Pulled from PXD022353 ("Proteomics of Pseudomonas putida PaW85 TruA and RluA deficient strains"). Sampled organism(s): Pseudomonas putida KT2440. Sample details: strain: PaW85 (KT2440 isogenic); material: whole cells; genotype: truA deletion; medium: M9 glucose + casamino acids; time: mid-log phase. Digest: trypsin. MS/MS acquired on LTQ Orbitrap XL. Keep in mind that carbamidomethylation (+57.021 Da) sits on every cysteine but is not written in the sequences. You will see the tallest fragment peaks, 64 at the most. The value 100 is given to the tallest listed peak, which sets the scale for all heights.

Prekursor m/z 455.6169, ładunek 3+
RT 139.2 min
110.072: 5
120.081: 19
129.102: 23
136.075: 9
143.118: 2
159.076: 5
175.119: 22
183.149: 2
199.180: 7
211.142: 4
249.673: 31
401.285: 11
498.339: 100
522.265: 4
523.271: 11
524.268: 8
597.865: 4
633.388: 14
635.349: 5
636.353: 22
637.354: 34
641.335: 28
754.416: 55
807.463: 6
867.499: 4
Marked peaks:
| m/z | ion |
|---|---|
| 175.119 | y1 |
| 401.285 | y3 |
| 498.339 | y4 |
| 249.673 | y4^2+ |
| 597.865 | y10^2+ |
| 633.388 | y11^2+ |
| 641.335 | b6 |
| 754.416 | b7 |
| 867.499 | b8 |
| 143.118 | a2 |
| 183.149 | int. IP-CO |
| 211.142 | int. IP |
Top candidate: VANRAELIPLIR
Confidence: very high
From protein: CoA-transferase family III (PP_0159, Q88RH1)
Location: 290-301
Species: Pseudomonas putida
Precursor neutral mass: 1363.829 Da